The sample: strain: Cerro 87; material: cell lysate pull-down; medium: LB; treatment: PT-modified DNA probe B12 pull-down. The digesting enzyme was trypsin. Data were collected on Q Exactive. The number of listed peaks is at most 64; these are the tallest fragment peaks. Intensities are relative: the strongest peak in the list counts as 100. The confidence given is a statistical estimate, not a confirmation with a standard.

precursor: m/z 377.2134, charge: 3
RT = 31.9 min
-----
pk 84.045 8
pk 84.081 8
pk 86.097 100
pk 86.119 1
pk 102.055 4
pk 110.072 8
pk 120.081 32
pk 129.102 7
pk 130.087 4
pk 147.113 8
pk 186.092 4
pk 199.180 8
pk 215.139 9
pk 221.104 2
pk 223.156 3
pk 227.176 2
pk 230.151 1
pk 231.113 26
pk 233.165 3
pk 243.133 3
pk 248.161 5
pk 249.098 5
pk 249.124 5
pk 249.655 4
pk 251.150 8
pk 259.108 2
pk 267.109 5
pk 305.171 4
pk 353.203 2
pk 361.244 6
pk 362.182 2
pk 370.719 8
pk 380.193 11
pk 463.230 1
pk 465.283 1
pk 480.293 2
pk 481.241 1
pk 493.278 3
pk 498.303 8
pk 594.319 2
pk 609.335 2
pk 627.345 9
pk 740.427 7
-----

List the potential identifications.
EFILEHLTK (prob. 99%)

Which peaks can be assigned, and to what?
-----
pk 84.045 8 [imm(E-H2O)]
pk 84.081 8 [imm(K-NH3)]
pk 86.097 100 [imm(L/I)]
pk 86.119 1 [?]
pk 102.055 4 [a1]
pk 110.072 8 [imm(H)]
pk 120.081 32 [imm(F)]
pk 129.102 7 [y1-H2O]
pk 130.087 4 [y1-NH3]
pk 147.113 8 [y1]
pk 186.092 4 [?]
pk 199.180 8 [int. IL-CO]
pk 215.139 9 [int. LT]
pk 221.104 2 [?]
pk 223.156 3 [int. HL-CO]
pk 227.176 2 [int. IL]
pk 230.151 1 [y2-H2O]
pk 231.113 26 [?]
pk 233.165 3 [?]
pk 243.133 3 [int. LE]
pk 248.161 5 [y2]
pk 249.098 5 [int. EH-H2O]
pk 249.124 5 [a2]
pk 249.655 4 [y4++]
pk 251.150 8 [int. HL]
pk 259.108 2 [b2-H2O]
pk 267.109 5 [int. EH]
pk 305.171 4 [y5-H2O++]
pk 353.203 2 [?]
pk 361.244 6 [y3]
pk 362.182 2 [int. LEH-H2O]
pk 370.719 8 [y6++]
pk 380.193 11 [int. LEH]
pk 463.230 1 [?]
pk 465.283 1 [?]
pk 480.293 2 [y4-H2O]
pk 481.241 1 [int. EHLT]
pk 493.278 3 [int. ILEH]
pk 498.303 8 [y4]
pk 594.319 2 [?]
pk 609.335 2 [y5-H2O]
pk 627.345 9 [y5]
pk 740.427 7 [y6]
-----

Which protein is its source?
Ribonuclease R (rnr, A0A2T9QDE6), residues 22 to 30 (other genes whose proteins hold it: 1).